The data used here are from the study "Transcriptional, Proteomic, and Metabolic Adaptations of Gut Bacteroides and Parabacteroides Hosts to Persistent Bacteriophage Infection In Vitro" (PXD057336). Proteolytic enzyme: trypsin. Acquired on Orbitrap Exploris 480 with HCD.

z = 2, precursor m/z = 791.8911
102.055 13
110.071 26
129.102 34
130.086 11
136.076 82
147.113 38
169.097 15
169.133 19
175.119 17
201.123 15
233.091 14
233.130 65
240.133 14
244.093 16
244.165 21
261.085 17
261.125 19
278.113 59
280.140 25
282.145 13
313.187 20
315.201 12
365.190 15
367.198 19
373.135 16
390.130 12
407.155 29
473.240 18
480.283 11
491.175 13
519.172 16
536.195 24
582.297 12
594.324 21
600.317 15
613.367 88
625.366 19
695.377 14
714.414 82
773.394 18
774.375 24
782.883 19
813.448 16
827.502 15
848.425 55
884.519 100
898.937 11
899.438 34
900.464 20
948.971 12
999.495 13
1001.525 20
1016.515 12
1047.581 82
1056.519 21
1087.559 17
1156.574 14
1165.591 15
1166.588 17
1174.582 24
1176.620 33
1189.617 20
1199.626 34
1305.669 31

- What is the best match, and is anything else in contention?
  YNEEYGITPQQIK, 99%

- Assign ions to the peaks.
  102.055,immonium E
129.102,y1-H2O
130.086,y1-NH3
136.076,immonium Y
147.113,y1
244.093,int(NE)
261.085,b2-NH3
278.113,b2
373.135,int(NEE)
390.130,b3-NH3
407.155,b3
519.172,b4-NH3
536.195,b4
613.367,y5
714.414,y6
782.883,precursor-H2O++
827.502,y7
884.519,y8
1047.581,y9
1176.620,y10
1305.669,y11